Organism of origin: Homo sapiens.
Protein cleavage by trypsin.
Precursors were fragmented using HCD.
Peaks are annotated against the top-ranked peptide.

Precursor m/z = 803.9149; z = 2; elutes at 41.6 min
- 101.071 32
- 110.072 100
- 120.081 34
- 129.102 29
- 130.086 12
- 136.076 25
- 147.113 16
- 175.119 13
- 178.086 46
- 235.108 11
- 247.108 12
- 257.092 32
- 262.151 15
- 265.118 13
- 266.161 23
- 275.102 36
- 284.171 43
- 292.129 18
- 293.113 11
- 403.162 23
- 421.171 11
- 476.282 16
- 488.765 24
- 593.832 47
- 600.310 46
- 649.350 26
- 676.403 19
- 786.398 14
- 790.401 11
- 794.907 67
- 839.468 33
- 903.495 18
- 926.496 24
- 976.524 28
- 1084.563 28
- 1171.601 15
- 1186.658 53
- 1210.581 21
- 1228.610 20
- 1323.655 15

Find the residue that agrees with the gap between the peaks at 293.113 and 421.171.
The residue matching the gap of 128.058 is glutamine (Q), residue mass 128.059.

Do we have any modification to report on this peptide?
Yes, it is modified: acetylation on the N-terminus.

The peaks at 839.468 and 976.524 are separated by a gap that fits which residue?
For a gap of 137.056, the match is histidine (H), with residue mass 137.059.

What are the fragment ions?
y(1) +K 147.113; y(2) +H 284.171; y(7) 839.468; y(8) +H 976.524; y(8)^2 488.765; y(10) +PL 1186.658; y(10)^2 593.832; b(2) +[Acetyl]-YS 293.113; b(3) +Q 421.171; b(10) 1210.581; b(11) +L 1323.655; y(1)-H2O 129.102; y(1)-NH3 130.086; y(2)-H2O 266.161; y(11)-NH3^2 649.350; b(2)-H2O 275.102; b(3)-H2O 403.162; a(1) 178.086; a(2) 265.118; p-H2O^2 794.907; imm. Q 101.071; imm. H 110.072; imm. Y 136.076

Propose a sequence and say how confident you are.
  [Acetyl]-YSQPLHEEIALHK [99%]

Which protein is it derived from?
Mitogen-activated protein kinase kinase kinase 15 (MAP3K15, Q6ZN16), residues 690 to 702 (shared; other genes: 1).

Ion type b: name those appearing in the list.
b2, b3, b10 and b11.

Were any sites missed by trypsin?
Zero missed sites.

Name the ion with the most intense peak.
m/z 110.072 is assigned as imm. H, that is, the immonium ion of histidine.